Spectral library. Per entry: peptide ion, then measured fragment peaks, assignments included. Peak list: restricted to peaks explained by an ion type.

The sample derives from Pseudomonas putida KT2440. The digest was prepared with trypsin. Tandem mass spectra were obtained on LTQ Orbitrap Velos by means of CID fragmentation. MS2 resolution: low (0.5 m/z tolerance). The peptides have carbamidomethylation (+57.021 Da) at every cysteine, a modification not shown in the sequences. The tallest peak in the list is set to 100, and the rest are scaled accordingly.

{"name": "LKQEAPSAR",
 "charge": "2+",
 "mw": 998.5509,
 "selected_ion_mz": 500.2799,
 "peak_mz": [224.18,242.17,352.24,353.22,370.41,371.23,430.21,431.24,443.77,552.13,553.22,570.19,571.26,630.20,631.17,740.27,741.22,742.23,758.31,759.24],
 "y": [3,22,3,3,24,8,33,6,20,2,2,8,3,41,12,4,13,6,100,35],
 "assignment": ["b_2-H2O","b_2","b_3-H2O","b_3-NH3","b_3","b_3 13C","y_4","y_4 13C","y_8++","b_5-H2O","b_5-NH3","b_5","b_5 13C","y_6","y_6 13C","y_7-H2O","y_7-NH3","y_7-NH3 13C","y_7","y_7 13C"]}
Assignment confidence: 99%

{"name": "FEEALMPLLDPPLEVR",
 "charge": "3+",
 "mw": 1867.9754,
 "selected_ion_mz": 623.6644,
 "peak_mz": [277.19,307.25,355.80,403.45,522.94,575.00,580.28,590.28,591.28,710.49,711.46,721.38,818.49,825.53,826.57,931.43,932.51],
 "y": [7,10,60,7,27,100,23,39,19,79,28,51,8,47,17,37,11],
 "assignment": ["b_2","y_5++","y_6++","y_3","b_9++","y_10++","b_10++","b_5","b_5 13C","y_6","y_6 13C","b_6","b_7","y_7","y_7 13C","b_8","b_8 13C"]}
Assignment confidence: 99%